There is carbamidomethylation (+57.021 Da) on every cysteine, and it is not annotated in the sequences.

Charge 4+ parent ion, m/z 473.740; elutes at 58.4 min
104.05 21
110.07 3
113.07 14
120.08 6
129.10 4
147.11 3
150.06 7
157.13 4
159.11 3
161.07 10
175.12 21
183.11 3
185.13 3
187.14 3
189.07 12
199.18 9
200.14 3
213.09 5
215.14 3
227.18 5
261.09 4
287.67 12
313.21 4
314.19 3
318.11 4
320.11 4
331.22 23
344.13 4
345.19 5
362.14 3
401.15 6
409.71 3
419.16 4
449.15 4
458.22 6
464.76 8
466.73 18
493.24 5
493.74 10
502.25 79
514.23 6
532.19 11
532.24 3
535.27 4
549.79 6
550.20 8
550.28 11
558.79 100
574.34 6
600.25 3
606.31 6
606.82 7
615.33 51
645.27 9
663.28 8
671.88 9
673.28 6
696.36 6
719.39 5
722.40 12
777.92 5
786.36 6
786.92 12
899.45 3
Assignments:
  175.12 y1 +R
  331.22 y2 +R
  574.34 y4 +KD
  287.67 y4^2+
  345.19 y5^2+ +D
  409.71 y6^2+ +E
  466.73 y7^2+ +N
  502.25 y8^2+ +A
  558.79 y9^2+ +L
  615.33 y10^2+ +L
  671.88 y11^2+ +L
  722.40 y12^2+ +T
  786.92 y13^2+ +E
  189.07 b2 +MG
  320.11 b3 +M
  449.15 b4 +E
  550.20 b5 +T
  663.28 b6 +L
  313.21 y2-18
  314.19 y2-17
  458.22 y7-17^2+
  493.24 y8-18^2+
  493.74 y8-17^2+
  549.79 y9-18^2+
  550.28 y9-17^2+
  606.82 y10-17^2+
  777.92 y13-18^2+
  532.19 b5-18
  645.27 b6-18
  161.07 a2
  157.13 LA-28 internal
  185.13 LA internal
  187.14 TL-28 internal
  199.18 LL-28 internal
  215.14 TL internal
  227.18 LL internal
  261.09 ME internal
  318.11 GME internal
  344.13 MET-18 internal
  362.14 MET internal
  419.16 GMET internal
  104.05 immonium M
Possible peptides:
1. MGMETLLLANEDKDRR, 99%
Elemental formula: C77H134N24O27S2
Intensity explained: 82%
Protein: Liprin-beta-2 (PPFIBP2, Q8ND30)
Measured neutral mass: 1890.931 Da
Order not shown by the fragments: M1-G2, K13-D14

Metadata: The sample was prepared from Homo sapiens. The protease used was trypsin. MS/MS fragmentation: HCD.